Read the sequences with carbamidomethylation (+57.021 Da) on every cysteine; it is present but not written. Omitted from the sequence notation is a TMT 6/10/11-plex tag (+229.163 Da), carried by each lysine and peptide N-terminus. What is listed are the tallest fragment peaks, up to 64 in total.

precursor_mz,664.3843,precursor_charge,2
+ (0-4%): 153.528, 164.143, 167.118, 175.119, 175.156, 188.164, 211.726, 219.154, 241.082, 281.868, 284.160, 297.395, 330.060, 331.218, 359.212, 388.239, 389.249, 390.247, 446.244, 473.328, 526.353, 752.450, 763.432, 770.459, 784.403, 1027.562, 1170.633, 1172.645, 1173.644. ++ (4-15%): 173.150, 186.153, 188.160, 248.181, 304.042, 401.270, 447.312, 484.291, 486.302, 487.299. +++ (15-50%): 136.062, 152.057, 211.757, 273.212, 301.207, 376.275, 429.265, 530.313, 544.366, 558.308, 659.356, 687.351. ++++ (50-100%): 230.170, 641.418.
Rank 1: AQEEPPAK
P(correct): 0.99
Formula: C53[13C]8H100N12[15N]2O18 | Theoretical neutral mass: 1326.7549 Da | Error: -0.6 ppm | Intensity explained: 70% | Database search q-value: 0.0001 | Protein match: Apoptotic chromatin condensation inducer in the nucleus (Acin1, Q9JIX8) | Taxon: Mus musculus | Residues whose order the peaks leave open: none
Explained peaks: 230.170 whole tag | 273.212 a1 | 301.207 b1 | 376.275 y1 | 401.270 a2 | 429.265 b2 | 447.312 y2 | 526.353 y3-H2O | 530.313 a3 | 544.366 y3 | 558.308 b3 | 641.418 y4 | 659.356 a4 | 687.351 b4 | 752.450 y5-H2O | 770.459 y5 | 784.403 b5 | 1027.562 y7

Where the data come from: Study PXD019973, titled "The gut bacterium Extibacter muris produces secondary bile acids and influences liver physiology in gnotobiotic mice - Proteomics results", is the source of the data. Organism of origin: Mus musculus. Recorded for this sample: material: liver. The proteins underwent trypsin digestion. Note that the instrument was Q Exactive HF.